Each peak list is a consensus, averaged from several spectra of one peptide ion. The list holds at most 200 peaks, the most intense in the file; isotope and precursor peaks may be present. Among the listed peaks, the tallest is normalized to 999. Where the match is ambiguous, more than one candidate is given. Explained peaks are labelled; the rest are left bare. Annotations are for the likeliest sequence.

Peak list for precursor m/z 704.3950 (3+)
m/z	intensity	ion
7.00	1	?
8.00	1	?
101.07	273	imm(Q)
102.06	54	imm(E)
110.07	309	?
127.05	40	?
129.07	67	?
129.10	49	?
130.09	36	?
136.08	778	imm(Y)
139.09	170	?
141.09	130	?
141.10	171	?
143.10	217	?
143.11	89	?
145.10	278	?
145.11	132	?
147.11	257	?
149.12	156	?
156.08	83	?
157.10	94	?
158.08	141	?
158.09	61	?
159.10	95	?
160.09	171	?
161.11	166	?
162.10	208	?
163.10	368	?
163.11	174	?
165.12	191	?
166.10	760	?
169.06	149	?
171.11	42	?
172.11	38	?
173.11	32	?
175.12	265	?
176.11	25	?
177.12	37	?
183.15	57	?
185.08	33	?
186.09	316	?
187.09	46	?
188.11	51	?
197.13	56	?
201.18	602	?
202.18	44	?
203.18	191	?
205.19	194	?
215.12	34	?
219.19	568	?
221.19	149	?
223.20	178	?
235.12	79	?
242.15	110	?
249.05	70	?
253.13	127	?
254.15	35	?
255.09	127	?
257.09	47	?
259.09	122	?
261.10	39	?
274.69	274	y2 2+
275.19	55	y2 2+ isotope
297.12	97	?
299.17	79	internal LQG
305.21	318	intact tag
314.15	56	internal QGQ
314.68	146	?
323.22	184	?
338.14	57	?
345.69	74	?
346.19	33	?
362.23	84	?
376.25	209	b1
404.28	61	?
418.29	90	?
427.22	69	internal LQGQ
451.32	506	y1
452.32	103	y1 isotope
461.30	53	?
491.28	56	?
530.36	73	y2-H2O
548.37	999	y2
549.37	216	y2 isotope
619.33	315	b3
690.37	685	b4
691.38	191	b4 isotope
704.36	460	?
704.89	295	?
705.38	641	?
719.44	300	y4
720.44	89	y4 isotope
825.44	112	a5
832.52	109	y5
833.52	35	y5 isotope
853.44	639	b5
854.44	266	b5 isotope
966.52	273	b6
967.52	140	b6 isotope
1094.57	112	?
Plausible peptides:
1. [+304.2054]-ANEAYLQGQLGNPK[+304.2054]: 99%
Theoretical neutral mass: 2110.1632 Da; Bonds covered: 9 of 13; Protein match: Fructose-bisphosphate aldolase class 2 (fbaA, P0AB71); Species: Escherichia coli; Order not shown by the fragments: N2-E3, Q7-Q9, G11-N12

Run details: Sampled organism(s): Escherichia coli. Peptide fragmentation: HCD.